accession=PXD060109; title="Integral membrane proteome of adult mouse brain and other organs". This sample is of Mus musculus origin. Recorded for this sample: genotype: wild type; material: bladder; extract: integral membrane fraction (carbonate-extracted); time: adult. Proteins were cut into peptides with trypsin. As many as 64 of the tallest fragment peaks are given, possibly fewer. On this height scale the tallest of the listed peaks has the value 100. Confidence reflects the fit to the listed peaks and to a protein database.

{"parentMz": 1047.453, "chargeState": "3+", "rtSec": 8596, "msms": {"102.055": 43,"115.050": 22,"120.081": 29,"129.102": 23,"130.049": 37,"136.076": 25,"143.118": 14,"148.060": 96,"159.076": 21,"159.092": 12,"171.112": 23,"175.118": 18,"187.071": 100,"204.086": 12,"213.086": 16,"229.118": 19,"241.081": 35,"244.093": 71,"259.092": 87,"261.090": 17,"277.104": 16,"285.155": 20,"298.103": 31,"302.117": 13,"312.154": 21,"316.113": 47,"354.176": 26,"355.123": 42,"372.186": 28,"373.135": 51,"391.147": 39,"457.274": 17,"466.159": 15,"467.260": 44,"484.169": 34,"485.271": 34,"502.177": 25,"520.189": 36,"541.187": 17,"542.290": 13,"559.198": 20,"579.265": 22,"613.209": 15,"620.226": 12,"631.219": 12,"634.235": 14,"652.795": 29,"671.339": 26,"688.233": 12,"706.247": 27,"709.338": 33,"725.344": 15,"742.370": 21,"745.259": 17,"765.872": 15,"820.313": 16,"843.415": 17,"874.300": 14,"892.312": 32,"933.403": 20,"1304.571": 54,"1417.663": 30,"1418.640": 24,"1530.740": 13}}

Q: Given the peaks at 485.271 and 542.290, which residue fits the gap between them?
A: Observed difference: 57.019. Matching residue: glycine (G). Residue mass: 57.021.

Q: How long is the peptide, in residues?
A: Length: 30 residues.

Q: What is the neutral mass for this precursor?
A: 3139.337 Da, calculated as (m/z − 1.00728) × 3.

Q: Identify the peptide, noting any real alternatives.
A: AVNSLGEATC[Carbamidomethyl]TAELIVETMEEGEGEEGGEE (0.99)

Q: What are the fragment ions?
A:
immonium E: 102.055
GG internal: 115.050
y1-H2O: 130.049
a2: 143.118
y1: 148.060
GE-CO internal: 159.076
b2: 171.112
GE internal: 187.071
VE internal: 229.118
GEG internal: 244.093
y2-H2O: 259.092
ME internal: 261.090
y2: 277.104
b3: 285.155
y3-H2O: 316.113
b4-H2O: 354.176
b4: 372.186
y4-H2O: 373.135
y4: 391.147
a5: 457.274
b5-H2O: 467.260
b5: 485.271
y5-H2O: 502.177
y5: 520.189
b6: 542.290
y6-H2O: 631.219
b7: 671.339
y7-H2O: 688.233
y7: 706.247
b8-NH3: 725.344
b8: 742.370
b9: 843.415
y9-H2O: 874.300
y9: 892.312
b13: 1304.571
b14: 1417.663
b15: 1530.740

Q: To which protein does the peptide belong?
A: Myosin light chain kinase, smooth muscle (Mylk, Q6PDN3), residues 1906 to 1935.

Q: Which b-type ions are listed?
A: b2, b3, b4, b5, b6, b7, b8, b9, b13, b14 and b15.

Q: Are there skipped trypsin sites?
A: Missed cleavages: none.

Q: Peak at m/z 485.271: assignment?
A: The ion at m/z 485.271 is b5, corresponding to the first 5 residues (AVNSL), charge 1+.